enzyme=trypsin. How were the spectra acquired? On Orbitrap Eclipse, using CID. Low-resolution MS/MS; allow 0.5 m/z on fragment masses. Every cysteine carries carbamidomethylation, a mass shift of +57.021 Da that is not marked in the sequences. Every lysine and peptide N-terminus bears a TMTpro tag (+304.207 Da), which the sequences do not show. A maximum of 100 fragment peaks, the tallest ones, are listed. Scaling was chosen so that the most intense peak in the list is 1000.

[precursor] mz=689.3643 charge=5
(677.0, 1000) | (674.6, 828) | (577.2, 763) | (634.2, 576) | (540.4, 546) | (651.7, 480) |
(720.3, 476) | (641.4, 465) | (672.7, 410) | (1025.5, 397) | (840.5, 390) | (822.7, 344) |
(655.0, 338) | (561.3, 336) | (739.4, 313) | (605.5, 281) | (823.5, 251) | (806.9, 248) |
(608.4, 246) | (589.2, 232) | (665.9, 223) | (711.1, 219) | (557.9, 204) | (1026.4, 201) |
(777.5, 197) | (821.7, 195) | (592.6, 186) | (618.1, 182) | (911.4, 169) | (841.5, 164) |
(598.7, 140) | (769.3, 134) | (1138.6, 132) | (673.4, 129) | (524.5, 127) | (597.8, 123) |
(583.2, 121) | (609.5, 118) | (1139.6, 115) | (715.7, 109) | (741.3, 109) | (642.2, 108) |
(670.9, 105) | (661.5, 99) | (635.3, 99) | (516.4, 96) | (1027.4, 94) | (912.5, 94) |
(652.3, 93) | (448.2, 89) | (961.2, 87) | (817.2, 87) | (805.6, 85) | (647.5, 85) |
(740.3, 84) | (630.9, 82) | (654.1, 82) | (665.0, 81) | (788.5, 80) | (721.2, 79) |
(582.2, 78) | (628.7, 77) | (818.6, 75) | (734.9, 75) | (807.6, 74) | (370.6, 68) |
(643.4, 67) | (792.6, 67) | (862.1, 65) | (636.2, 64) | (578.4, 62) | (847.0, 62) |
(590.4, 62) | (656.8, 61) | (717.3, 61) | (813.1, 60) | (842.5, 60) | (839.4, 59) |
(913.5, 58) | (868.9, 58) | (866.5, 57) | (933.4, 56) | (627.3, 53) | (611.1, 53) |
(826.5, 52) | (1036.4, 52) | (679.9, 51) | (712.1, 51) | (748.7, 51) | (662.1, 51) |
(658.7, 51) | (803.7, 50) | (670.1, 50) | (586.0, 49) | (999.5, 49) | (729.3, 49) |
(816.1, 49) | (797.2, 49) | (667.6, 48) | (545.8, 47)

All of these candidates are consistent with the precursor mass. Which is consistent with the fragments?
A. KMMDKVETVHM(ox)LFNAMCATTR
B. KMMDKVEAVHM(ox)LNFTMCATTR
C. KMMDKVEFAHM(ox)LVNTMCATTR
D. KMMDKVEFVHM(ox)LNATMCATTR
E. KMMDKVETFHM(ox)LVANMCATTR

Answer: D (KMMDKVEFVHM(ox)LNATMCATTR). The b and y ion matches total 15 for A, 12 for B, 18 for C, 23 for D and 18 for E.

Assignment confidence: almost certain
What each peak is:
mz,ion
720.3,b10³⁺
1025.5,y9
840.5,y7
739.4,y6
823.5,y7-NH3 or b6²⁺
608.4,y5
557.9,b4²⁺
1026.4,y9 isotope
911.4,y8
841.5,y7 isotope
1138.6,y10
609.5,y5 isotope
1139.6,y10 isotope
912.5,y8 isotope
448.2,y4
740.3,y6 isotope